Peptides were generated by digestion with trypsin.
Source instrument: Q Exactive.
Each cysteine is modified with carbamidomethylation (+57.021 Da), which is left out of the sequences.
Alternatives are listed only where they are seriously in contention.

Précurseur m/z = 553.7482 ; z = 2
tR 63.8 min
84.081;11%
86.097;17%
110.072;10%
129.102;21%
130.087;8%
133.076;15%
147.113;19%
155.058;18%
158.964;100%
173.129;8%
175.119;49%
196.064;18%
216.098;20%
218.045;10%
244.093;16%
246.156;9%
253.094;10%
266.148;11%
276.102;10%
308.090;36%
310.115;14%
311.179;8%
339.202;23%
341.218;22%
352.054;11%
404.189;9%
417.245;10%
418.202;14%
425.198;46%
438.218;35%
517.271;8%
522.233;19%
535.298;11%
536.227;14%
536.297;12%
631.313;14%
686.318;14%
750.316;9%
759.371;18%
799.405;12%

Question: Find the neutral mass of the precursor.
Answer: 1105.482 Da, calculated as (m/z − 1.00728) × 2.

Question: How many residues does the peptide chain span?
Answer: 9 residues in total.

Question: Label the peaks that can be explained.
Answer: 175.119 [y1], 246.156 [y2], 750.316 [y6], 244.093 [b2], 686.318 [y6-CH4SO], 799.405 [y7-CH4SO], 216.098 [a2], 86.097 [immonium L/I]

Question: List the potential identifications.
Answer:
* NELNDM(+15.99)QAR (99%)

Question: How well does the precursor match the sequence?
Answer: The error is -0.3 ppm, given a calculated m/z of 553.7484.

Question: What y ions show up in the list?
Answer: y1, y2 and y6.